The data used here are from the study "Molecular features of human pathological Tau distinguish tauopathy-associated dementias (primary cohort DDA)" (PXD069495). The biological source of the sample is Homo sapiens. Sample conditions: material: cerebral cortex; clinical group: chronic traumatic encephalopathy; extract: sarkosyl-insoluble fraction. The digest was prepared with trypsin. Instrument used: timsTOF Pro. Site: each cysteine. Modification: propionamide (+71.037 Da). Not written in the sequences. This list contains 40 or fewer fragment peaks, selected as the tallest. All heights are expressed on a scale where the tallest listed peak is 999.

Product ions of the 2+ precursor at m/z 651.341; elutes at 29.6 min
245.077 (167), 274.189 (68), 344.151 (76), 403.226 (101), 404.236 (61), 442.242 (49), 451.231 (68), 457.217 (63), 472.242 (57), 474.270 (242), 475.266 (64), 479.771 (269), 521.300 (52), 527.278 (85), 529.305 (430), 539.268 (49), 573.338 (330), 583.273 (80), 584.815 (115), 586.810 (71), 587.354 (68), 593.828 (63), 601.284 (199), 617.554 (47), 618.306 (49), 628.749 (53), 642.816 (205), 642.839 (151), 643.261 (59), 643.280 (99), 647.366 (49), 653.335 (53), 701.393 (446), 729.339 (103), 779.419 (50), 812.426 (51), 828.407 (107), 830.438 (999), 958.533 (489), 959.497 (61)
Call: DEVKEQVAEVR
Estimated probability: 99%
Chemical formula: C54H92N16O21
Monoisotopic mass: 1300.6623 Da
Matched intensity: 74%
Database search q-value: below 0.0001
From protein: Apolipoprotein E (APOE, P02649)
Protein positions: 248-258
Precursor neutral mass: 1300.667 Da
Specificity: one end was not made by the enzyme
Fragment annotation:
245.077 167 b2
274.189 68 y2
344.151 76 b3
403.226 101 y3
404.236 61 unassigned
442.242 49 unassigned
451.231 68 unassigned
457.217 63 unassigned
472.242 57 b4
474.270 242 y4
475.266 64 unassigned
479.771 269 y8^2+
521.300 52 unassigned
527.278 85 unassigned
529.305 430 y9^2+
539.268 49 unassigned
573.338 330 y5
583.273 80 b5-H2O
584.815 115 y10-H2O^2+
586.810 71 unassigned
587.354 68 unassigned
593.828 63 y10^2+
601.284 199 b5
617.554 47 unassigned
618.306 49 unassigned
628.749 53 unassigned
642.816 205 unassigned
642.839 151 unassigned
643.261 59 unassigned
643.280 99 unassigned
647.366 49 unassigned
653.335 53 unassigned
701.393 446 y6
729.339 103 b6
779.419 50 unassigned
812.426 51 y7-H2O
828.407 107 b7
830.438 999 y7
958.533 489 y8
959.497 61 unassigned